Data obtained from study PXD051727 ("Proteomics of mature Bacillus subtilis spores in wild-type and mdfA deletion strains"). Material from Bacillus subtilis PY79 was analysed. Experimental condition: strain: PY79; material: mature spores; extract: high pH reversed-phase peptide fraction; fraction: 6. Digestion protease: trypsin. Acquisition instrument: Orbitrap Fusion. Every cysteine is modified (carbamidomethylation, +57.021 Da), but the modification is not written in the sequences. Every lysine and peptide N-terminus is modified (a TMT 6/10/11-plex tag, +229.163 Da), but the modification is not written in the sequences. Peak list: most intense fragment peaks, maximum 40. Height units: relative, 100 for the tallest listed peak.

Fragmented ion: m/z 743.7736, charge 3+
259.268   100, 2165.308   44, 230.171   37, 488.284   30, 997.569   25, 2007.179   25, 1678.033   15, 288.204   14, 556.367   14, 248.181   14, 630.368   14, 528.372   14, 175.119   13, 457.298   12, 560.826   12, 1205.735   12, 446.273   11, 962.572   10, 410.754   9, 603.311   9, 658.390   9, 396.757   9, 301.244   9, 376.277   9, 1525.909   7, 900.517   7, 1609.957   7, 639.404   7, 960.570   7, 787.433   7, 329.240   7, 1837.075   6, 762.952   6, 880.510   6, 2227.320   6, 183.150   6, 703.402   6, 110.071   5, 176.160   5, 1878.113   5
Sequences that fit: {"VGAVM(ox)PSGLVIKDAELR": "99%"}
Chemical formula: C93[13C]8H175N23[15N]2O28S
Calculated monoisotopic mass: 2228.2968 Da
Explained intensity: 38%
From protein: Putative tRNA-binding protein YtpR (ytpR, O34943)
Organism: Bacillus subtilis
Precursor neutral mass: 2228.299 Da
Matched peaks: y1 = 175.119, intact tag = 230.171, y2 = 288.204, a1 = 301.244, b1 = 329.240, b3 = 457.298, y4 = 488.284, a4 = 528.372, b4 = 556.367, y5 = 603.311, b5-CH4SO = 639.404, b5 = 703.402, b8-CH4SO = 880.510, y6 = 960.570, y13-CH4SO = 1609.957, b13-CH4SO = 1678.033, y16-CH4SO = 1837.075, b15-CH4SO = 1878.113